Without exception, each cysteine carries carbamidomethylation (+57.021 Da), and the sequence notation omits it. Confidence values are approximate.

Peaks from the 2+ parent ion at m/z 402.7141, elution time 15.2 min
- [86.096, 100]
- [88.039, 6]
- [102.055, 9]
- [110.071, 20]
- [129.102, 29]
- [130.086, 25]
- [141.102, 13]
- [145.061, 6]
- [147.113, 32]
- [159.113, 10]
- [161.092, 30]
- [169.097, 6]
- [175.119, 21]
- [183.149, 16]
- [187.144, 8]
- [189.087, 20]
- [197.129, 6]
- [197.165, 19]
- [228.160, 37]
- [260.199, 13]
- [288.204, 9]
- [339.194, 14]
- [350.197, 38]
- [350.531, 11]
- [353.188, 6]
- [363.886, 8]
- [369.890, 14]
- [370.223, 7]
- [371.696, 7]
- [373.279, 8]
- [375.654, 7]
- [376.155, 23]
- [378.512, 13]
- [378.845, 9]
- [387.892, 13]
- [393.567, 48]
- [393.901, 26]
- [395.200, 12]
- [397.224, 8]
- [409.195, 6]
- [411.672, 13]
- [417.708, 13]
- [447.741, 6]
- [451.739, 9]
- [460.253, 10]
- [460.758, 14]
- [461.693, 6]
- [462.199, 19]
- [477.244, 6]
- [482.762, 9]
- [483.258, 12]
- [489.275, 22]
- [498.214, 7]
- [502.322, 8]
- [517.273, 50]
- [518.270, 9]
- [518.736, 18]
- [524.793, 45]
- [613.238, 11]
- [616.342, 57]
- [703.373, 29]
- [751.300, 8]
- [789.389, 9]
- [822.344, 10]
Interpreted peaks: {"y1 +R": 175.119, "y2 +L": 288.204, "y4 +DN": 517.273, "y5 +V": 616.342, "y6 +S": 703.373, "b2 +TS": 189.087, "a2": 161.092, "immonium L/I": 86.096, "immonium D": 88.039}
Likeliest peptide: TSVDNLR [0.98]
Formula: C32H57N11O13 | Explained intensity: 29% | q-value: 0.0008 | Source protein: Serpin family A member 3 (SERPINA3, F6ZLR1) | Species: Equus caballus | Neutral mass: 803.414 Da

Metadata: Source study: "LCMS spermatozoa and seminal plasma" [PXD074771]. The sample under study is from Equus caballus. Enzyme used for proteolysis: trypsin. MS2 spectra: HCD, acquired on Q Exactive HF.